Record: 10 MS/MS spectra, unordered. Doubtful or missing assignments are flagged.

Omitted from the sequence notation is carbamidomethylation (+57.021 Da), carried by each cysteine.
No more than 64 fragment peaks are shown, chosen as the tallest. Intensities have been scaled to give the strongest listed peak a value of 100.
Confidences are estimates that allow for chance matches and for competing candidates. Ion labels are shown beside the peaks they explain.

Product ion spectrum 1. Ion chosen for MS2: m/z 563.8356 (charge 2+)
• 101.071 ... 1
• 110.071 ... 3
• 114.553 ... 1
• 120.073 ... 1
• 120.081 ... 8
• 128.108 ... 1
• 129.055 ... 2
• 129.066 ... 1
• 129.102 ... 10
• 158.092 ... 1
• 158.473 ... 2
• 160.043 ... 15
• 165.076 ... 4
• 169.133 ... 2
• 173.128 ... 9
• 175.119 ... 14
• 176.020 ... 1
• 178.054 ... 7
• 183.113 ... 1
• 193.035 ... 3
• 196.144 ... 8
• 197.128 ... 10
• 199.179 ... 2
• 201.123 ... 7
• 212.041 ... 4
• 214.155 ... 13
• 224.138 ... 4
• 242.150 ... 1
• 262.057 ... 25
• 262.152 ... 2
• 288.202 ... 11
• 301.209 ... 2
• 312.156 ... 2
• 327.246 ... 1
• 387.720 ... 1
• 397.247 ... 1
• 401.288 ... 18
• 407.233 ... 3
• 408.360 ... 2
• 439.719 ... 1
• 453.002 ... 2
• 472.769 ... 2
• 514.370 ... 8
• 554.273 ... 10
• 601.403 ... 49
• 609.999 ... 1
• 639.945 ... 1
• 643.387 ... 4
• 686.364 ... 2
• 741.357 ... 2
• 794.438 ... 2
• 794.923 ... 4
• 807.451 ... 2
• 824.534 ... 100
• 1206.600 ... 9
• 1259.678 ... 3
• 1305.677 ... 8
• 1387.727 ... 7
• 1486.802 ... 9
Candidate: unassigned

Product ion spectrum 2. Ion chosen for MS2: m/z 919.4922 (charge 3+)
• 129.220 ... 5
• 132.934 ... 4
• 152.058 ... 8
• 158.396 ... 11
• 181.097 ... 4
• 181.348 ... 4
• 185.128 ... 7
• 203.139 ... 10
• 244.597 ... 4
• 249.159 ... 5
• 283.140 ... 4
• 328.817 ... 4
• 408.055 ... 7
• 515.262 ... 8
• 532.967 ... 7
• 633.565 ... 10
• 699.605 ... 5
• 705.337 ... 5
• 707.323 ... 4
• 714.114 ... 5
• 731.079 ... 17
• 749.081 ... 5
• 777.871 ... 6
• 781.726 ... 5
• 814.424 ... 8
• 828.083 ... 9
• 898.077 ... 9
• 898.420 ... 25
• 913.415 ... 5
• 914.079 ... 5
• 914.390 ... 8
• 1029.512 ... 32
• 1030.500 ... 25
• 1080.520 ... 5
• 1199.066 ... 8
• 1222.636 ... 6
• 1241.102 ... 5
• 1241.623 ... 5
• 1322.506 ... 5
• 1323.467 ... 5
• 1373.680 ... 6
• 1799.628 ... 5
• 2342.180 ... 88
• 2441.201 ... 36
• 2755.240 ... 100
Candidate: not identified

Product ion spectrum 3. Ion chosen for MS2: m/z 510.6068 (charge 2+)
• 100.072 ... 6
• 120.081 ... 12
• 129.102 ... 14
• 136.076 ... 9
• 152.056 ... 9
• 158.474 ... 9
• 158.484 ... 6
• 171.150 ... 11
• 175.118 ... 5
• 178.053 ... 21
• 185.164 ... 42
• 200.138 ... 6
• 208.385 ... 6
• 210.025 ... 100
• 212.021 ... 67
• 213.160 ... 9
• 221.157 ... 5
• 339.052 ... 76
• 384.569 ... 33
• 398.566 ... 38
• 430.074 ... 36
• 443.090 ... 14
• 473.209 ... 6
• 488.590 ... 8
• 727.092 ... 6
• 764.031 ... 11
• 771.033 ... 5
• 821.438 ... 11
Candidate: unassigned

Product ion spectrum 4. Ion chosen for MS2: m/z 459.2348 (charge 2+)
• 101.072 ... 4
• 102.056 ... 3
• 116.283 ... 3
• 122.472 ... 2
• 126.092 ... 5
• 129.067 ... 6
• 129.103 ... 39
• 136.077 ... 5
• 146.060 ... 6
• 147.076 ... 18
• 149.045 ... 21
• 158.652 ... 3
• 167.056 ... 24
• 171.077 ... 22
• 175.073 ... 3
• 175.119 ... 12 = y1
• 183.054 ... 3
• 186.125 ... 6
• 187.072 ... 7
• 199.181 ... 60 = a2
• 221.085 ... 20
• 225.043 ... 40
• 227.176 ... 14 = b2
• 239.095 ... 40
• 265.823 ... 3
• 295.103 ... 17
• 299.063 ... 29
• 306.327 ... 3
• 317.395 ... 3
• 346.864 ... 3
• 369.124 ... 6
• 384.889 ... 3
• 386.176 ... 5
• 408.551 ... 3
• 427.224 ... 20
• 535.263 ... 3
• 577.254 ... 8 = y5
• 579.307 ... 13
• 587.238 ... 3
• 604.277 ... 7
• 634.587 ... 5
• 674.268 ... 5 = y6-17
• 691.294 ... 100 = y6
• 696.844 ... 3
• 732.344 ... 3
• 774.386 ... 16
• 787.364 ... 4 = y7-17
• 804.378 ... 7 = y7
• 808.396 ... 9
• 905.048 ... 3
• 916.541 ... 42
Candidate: LLNGCNAR - 0.70

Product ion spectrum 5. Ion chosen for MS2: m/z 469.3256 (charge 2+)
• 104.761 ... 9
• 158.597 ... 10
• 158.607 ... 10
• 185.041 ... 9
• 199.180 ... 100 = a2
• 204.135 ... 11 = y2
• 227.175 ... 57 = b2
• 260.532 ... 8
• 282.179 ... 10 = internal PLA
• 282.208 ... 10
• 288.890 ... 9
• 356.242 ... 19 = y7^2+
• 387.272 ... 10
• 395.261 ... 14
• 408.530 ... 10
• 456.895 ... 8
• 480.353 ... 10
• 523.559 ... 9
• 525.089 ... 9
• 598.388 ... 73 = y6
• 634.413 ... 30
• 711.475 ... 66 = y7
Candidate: LILPLAIGK - 0.60

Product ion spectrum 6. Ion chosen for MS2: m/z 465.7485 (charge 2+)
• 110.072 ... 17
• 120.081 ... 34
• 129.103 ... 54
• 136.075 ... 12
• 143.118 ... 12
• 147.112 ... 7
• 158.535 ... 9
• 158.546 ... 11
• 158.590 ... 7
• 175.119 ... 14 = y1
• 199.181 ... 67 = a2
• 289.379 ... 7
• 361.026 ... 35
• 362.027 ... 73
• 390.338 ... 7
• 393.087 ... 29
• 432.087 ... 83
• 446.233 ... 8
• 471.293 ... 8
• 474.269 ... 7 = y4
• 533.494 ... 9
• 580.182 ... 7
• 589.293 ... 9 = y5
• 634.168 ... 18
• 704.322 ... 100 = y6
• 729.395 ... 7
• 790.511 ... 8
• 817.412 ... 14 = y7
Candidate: LLDDAVER - 0.95

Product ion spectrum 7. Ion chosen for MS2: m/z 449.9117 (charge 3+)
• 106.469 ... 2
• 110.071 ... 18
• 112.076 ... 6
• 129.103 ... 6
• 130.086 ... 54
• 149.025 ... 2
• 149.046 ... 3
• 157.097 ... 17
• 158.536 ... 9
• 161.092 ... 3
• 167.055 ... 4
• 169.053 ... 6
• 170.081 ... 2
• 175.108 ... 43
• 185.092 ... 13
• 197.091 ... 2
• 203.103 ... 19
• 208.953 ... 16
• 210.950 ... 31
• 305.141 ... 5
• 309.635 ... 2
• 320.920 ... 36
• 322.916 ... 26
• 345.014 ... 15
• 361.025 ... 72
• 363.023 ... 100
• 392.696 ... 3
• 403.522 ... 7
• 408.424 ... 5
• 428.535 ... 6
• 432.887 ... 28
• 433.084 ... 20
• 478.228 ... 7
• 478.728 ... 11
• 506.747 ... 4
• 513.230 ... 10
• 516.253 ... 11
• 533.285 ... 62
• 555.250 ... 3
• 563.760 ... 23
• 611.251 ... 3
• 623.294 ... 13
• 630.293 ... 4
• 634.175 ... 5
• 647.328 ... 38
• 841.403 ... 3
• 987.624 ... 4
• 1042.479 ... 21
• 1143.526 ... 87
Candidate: none found

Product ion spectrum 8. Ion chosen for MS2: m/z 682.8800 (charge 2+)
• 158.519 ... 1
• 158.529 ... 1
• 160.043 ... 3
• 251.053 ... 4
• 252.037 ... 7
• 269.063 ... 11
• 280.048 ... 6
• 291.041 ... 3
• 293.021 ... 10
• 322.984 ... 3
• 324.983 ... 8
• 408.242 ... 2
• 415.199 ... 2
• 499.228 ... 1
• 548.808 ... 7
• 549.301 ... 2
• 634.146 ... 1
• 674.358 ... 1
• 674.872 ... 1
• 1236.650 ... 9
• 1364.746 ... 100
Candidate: none found

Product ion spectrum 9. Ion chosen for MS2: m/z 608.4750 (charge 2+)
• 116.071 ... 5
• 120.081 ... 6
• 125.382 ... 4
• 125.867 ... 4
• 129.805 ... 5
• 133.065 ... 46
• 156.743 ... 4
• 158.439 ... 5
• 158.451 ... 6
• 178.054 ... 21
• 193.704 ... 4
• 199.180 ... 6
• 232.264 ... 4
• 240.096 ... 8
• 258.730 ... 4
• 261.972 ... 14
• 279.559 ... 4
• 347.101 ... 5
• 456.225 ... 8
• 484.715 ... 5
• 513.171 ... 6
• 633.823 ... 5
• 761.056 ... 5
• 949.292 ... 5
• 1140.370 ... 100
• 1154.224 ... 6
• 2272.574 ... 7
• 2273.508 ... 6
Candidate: unidentified

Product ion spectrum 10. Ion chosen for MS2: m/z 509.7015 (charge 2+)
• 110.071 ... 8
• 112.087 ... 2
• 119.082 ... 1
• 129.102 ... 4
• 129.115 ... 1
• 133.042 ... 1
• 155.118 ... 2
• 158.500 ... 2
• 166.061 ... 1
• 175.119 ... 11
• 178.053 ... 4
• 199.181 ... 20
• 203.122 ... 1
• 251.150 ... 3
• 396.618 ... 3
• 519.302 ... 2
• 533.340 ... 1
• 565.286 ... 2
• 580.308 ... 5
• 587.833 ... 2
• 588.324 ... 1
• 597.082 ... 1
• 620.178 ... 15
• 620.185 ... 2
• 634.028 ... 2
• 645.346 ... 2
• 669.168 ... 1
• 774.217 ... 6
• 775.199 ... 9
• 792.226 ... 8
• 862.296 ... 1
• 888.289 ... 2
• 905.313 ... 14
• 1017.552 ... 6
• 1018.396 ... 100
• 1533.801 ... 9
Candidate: unidentified

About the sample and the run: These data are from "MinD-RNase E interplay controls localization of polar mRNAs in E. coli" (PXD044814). The sample was obtained from Escherichia coli. The study asks which proteins localize E. coli mRNAs to the cell poles. Polar transcripts tagged with MS2 binding sites, or an untagged binding-site control, were expressed in a minicell-producing strain. Proteins bound to MS2-GFP were pulled down from purified minicells with anti-GFP and identified by LC-MS/MS. The digest was prepared with trypsin. The instrument was Q Exactive Plus. Fragment m/z values are singly charged equivalents where a charge could be assigned, and as recorded otherwise.